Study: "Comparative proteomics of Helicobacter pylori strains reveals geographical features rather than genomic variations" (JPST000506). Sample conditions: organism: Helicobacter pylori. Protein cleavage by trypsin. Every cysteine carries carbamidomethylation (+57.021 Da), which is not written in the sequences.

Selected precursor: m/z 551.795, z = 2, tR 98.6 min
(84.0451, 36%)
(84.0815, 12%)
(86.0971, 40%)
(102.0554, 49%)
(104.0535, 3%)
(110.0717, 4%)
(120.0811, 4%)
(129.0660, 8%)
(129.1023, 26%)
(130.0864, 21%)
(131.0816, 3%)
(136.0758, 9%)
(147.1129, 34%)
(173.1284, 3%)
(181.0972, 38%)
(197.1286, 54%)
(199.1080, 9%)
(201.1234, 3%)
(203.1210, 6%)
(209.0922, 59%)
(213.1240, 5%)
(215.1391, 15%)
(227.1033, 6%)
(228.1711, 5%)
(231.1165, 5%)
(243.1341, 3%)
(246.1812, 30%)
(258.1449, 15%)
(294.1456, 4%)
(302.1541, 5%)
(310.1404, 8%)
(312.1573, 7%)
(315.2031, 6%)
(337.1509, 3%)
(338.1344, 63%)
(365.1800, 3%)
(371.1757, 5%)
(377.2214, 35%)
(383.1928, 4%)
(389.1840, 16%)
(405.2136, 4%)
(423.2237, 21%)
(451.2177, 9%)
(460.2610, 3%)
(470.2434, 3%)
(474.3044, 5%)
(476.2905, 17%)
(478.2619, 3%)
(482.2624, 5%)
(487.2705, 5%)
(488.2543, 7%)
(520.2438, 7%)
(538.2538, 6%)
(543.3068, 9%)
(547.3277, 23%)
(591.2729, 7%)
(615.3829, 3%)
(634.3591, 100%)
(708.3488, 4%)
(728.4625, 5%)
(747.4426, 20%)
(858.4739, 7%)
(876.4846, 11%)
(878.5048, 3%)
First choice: EPEISAVMVK
Chance of being right: 99%
PTMs: none
Calculated monoisotopic mass: 1101.5740 Da
Backbone bonds with an ion: 9 of 9
Measured neutral mass: 1101.575 Da
Order not shown by the fragments: none
Peak assignments:
* 84.0451 = imm. E-H2O
* 84.0815 = imm. K-NH3
* 86.0971 = imm. L/I
* 102.0554 = a1
* 104.0535 = imm. M
* 129.1023 = y1-H2O
* 130.0864 = y1-NH3
* 147.1129 = y1
* 173.1284 = int IS-CO
* 199.1080 = a2
* 201.1234 = int IS
* 203.1210 = int VM-CO
* 209.0922 = b2-H2O
* 215.1391 = int EI-CO
* 227.1033 = b2
* 228.1711 = y2-H2O
* 231.1165 = int VM
* 243.1341 = int EI
* 246.1812 = y2
* 258.1449 = int SAV
* 302.1541 = int AVM
* 338.1344 = b3-H2O
* 377.2214 = y3
* 389.1840 = int SAVM
* 451.2177 = b4-H2O
* 476.2905 = y4
* 487.2705 = y9++
* 538.2538 = b5-H2O
* 547.3277 = y5
* 634.3591 = y6
* 747.4426 = y7
* 858.4739 = y8-H2O
* 876.4846 = y8